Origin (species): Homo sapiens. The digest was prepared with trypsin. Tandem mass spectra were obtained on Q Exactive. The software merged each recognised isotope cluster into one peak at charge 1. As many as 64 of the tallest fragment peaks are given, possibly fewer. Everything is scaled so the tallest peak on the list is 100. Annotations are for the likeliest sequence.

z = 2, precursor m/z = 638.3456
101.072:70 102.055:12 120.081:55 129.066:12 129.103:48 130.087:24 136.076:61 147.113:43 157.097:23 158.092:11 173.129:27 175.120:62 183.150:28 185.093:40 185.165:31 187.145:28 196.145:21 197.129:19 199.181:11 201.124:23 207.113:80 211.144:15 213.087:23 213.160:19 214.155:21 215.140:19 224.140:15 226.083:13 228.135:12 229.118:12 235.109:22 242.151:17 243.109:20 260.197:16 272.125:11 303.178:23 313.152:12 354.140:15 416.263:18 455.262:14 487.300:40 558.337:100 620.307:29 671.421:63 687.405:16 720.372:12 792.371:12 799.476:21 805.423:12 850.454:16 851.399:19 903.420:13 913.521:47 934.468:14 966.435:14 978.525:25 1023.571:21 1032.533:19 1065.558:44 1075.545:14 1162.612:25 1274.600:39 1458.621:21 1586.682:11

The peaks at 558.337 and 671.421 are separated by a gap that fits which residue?
The interval measures 113.084 and matches leucine or isoleucine (L/I), residue mass 113.084.

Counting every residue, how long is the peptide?
It contains 11 residues.

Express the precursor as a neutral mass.
Applying (m/z − 1.00728) × 2 yields 1274.677 Da.

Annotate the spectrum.
101.072 is imm. Q, 120.081 is imm. F, 158.092 is y1-NH3, 175.120 is y1, 207.113 is a2, 235.109 is b2, 303.178 is y2, 416.263 is y3, 487.300 is y4, 558.337 is y5, 671.421 is y6, 799.476 is y7, 913.521 is y8

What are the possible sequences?
SFQNQIAAIQR - 0.99

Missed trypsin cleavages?
No.